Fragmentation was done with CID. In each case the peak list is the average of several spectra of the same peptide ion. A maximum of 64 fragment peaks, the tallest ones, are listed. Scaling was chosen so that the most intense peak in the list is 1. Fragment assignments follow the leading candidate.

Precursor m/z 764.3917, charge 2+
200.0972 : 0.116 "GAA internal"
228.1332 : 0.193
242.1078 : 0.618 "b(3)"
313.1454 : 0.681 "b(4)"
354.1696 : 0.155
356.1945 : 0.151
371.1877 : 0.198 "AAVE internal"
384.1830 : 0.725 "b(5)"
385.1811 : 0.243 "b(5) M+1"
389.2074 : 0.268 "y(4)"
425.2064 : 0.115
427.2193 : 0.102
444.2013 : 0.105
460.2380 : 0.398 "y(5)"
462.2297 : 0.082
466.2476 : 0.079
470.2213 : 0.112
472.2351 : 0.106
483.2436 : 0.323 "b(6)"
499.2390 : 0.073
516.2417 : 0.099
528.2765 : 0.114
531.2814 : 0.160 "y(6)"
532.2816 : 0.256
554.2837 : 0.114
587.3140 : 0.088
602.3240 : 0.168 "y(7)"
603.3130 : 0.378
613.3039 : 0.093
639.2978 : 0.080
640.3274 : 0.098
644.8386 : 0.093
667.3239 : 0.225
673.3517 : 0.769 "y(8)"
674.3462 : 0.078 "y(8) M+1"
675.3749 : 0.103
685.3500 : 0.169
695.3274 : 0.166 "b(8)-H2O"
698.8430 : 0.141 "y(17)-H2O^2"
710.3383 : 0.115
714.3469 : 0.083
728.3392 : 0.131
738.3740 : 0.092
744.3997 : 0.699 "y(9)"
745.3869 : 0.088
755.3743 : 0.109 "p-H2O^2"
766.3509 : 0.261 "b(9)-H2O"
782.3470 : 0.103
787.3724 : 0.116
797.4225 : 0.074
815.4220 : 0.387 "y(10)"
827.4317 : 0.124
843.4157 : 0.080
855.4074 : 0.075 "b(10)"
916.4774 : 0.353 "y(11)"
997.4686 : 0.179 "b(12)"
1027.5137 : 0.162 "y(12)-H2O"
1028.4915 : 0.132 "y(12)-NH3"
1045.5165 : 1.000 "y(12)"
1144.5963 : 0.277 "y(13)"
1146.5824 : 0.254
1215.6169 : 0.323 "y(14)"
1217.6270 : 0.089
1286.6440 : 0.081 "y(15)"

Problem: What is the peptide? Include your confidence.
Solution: {"[Acetyl]-AGAAAVETAAAAAAANGK": "99%"}

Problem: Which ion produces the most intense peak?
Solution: That's y(12) at m/z 1045.5165, in other words the last 12 residues (ETAAAAAAANGK), charge 1+.

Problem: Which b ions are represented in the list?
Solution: b3, b4, b5, b6, b10 and b12.